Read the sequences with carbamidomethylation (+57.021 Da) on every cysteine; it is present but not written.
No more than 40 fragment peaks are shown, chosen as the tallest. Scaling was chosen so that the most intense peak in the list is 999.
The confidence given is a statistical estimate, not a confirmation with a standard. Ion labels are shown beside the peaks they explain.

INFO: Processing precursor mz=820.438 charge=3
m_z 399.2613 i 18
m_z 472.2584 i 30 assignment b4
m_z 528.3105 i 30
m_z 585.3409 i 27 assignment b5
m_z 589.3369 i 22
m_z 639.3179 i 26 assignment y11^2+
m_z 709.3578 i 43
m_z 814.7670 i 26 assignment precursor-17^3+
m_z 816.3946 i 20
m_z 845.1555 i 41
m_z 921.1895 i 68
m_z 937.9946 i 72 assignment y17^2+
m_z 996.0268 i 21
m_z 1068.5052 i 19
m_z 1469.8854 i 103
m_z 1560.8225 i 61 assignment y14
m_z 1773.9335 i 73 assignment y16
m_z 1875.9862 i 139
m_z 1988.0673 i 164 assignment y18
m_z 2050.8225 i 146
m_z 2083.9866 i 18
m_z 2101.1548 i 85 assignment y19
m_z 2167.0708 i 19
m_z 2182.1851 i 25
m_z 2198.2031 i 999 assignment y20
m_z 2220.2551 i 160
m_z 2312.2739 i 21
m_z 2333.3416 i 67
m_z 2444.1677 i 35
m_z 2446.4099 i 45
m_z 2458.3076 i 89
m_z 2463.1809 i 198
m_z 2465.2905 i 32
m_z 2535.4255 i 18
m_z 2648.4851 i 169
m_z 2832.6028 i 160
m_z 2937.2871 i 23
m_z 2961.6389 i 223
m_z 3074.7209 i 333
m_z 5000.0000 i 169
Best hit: FNPLLTNVIVAGMENKEPFLGR, 90%
Mods: none
Calculated monoisotopic mass: 2458.3043 Da
Explained intensity: 39%
Bond coverage: 7 of 21
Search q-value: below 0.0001
Order not fixed by the main ion series: F1-N2, N7-V8, I9-A11, G12-R22

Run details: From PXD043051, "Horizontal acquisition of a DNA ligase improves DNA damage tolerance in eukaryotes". Sample from Adineta vaga. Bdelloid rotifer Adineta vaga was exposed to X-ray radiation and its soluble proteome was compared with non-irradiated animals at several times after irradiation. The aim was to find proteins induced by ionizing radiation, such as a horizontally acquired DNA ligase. Sample conditions: material: whole animal soluble protein extract. Cleavage enzyme: trypsin. MS instrument: timsTOF Pro.